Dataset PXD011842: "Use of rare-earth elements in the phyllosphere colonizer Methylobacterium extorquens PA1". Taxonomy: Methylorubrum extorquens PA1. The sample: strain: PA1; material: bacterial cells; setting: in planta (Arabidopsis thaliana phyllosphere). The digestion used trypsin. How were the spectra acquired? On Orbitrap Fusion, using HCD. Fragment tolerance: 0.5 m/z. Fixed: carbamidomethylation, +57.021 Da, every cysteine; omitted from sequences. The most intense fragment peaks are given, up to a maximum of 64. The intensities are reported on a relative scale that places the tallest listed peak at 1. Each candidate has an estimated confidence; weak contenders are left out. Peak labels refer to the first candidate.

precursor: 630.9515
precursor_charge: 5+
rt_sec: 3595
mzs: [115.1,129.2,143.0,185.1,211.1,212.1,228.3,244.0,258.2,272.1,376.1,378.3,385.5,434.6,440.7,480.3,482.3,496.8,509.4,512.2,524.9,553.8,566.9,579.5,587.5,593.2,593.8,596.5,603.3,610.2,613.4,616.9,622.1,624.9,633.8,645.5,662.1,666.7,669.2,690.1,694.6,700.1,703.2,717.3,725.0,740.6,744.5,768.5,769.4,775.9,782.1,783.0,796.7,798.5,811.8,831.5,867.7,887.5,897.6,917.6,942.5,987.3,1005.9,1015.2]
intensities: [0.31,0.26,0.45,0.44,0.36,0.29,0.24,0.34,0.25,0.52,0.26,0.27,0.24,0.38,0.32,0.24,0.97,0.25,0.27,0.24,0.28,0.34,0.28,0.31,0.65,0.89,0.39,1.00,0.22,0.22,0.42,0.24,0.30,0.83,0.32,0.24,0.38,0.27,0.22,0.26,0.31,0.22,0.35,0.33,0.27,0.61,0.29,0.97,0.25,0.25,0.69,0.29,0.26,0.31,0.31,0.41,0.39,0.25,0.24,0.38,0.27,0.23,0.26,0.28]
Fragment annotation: 272.1 (y2 +PR); 482.3 (y4 +PL); 596.5 (y5 +N); 768.5 (y7 +GD); 867.7 (y8 +V); 887.5 (y17++); 143.0 (b2 +AA); 613.4 (b7); 798.5 (b9 +NA); 1015.2 (b20++); 744.5 (b15-H2O++); 115.1 (a2); 769.4 (y7 isotope)
Proposed peptide: AASGTKPNALQQPLKPSPELAAIVGDNPLPR
Assignment confidence: fairly confident, 90%
PTMs: none
Calculated mass: 3149.7197 Da
Precursor error: +0.5 ppm
Matched intensity: 27%
Bonds covered: 10 of 30
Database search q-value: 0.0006
Neutral mass: 3149.721 Da
Order taken from the database: S3-P7, N8-A9, L10-L14, K15-L20, A21-I23, G25-D26, P28-L29, P30-R31